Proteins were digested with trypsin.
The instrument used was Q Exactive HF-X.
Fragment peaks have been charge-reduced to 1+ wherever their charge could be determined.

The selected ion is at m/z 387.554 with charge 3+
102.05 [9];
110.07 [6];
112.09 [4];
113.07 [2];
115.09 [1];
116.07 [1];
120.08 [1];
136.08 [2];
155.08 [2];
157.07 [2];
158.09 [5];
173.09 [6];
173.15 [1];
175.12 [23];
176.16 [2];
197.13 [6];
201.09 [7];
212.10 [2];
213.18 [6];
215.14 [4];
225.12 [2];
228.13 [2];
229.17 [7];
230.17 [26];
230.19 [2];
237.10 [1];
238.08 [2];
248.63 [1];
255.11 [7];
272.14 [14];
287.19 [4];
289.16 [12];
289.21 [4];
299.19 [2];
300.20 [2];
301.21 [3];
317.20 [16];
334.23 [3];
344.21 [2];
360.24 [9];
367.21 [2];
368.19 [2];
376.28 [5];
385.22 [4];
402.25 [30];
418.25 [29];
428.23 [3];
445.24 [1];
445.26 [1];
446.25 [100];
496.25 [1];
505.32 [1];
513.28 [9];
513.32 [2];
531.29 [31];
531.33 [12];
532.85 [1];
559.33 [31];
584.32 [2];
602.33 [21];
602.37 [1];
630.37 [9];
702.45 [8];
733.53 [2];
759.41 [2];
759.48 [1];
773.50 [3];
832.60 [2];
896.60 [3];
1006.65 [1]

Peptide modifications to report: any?
Yes. Modification list: a TMT 6/10/11-plex tag on the N-terminus.

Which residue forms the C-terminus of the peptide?
Arginine, i.e. R.

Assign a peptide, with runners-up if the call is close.
1) (+229.16)-SEIAELNR (very strong, 99%)

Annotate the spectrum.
[(175.12, "y1"), (289.16, "y2"), (402.25, "y3"), (531.29, "y4"), (602.33, "y5"), (317.20, "b1"), (446.25, "b2"), (559.33, "b3"), (630.37, "b4"), (759.41, "b5"), (158.09, "y1-17"), (272.14, "y2-17"), (385.22, "y3-17"), (513.28, "y4-18"), (584.32, "y5-18"), (428.23, "b2-18"), (289.21, "a1"), (418.25, "a2"), (531.33, "a3"), (602.37, "a4"), (173.09, "AE-28 internal"), (201.09, "AE internal"), (228.13, "LN internal"), (102.05, "imm E"), (112.09, "imm R-17"), (230.17, "cleaved tag")]

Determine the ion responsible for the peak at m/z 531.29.
The signal at m/z 531.29 corresponds to y4, namely the last 4 residues (ELNR), charge 1+.